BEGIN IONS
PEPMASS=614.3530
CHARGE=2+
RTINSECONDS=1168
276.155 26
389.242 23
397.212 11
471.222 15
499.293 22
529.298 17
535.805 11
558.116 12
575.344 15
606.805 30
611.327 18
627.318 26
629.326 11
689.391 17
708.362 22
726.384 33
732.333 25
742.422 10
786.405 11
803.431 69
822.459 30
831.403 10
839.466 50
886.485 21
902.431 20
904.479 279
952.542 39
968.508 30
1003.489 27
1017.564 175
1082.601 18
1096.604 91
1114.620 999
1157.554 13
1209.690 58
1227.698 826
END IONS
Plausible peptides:
* IPLTNNSVIEK	99%
Formula: C54H94N14O18; Intensity explained: 84%; Bond coverage: 8 of 10; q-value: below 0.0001; Precursor neutral mass: 1226.691 Da; Residues whose order the peaks leave open: S7-V8, E10-K11
Explained peaks:
ion	m/z
y2	276.155
y3	389.242
y5	575.344
y6	689.391
y7	803.431
y8	904.479
y9	1017.564
y10	1114.620
b8	839.466
y7-NH3	786.405
y10-H2O	1096.604
precursor	1227.698
int(PLTNNS)	627.318

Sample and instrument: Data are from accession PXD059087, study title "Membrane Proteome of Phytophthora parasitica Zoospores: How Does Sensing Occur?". Source organism: Phytophthora nicotianae. Recorded for this sample: material: zoospore flagella membrane fraction; time: zoospore stage; medium: V8 liquid medium, then 2% water agar for 7 days, zoospores released in water; extract: membrane-enriched (Mem-PER), SDS-PAGE gel band in-gel tryptic digest. Peptides were produced with trypsin as the protease. The peptides were measured on timsTOF Pro.